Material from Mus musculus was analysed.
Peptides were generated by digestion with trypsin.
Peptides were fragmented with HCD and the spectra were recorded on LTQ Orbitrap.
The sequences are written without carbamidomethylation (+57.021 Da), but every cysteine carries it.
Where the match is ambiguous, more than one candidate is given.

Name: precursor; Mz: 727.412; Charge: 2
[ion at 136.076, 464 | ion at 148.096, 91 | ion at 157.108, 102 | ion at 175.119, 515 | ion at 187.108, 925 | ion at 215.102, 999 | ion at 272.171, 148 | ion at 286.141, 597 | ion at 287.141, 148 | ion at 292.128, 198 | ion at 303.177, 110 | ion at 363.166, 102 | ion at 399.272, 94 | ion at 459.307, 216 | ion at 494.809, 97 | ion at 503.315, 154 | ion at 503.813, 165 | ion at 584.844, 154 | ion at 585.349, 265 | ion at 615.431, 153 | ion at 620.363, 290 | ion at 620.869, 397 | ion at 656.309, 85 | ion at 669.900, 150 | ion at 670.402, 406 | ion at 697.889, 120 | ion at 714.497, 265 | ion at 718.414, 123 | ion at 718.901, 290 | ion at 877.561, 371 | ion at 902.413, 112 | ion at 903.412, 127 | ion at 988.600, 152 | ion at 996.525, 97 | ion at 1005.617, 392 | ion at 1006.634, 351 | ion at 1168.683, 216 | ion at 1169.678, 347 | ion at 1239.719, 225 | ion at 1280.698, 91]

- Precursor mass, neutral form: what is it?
  (m/z − 1.00728) × 2 = 1452.809 Da.

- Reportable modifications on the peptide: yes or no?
  Yes: dimethylation on K8 and dimethylation on K9.

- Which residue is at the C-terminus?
  That is arginine (R).

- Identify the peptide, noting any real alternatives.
  DVAYQYVK[+28.0313]K[+28.0313]GAR (confidence 90%)

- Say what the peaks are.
    175.119 y1
  303.177 y3
  459.307 y4
  615.431 y5
  714.497 y6
  877.561 y7
  1005.617 y8
  503.315 y8 2+
  1168.683 y9
  584.844 y9 2+
  1239.719 y10
  620.363 y10 2+
  669.900 y11 2+
  215.102 b2
  286.141 b3
  157.108 y1-H2O
  988.600 y8-NH3
  187.108 a2
  718.901 parent-NH3 2+
  292.128 int(YQ)
  363.166 int(AYQ)
  136.076 immonium Y
  503.813 y8 2+ iso1
  620.869 y10 2+ iso1

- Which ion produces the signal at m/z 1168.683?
  m/z 1168.683 represents y9, namely the last 9 residues (YQYVKKGAR), charge 1+.

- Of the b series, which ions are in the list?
  b2 and b3.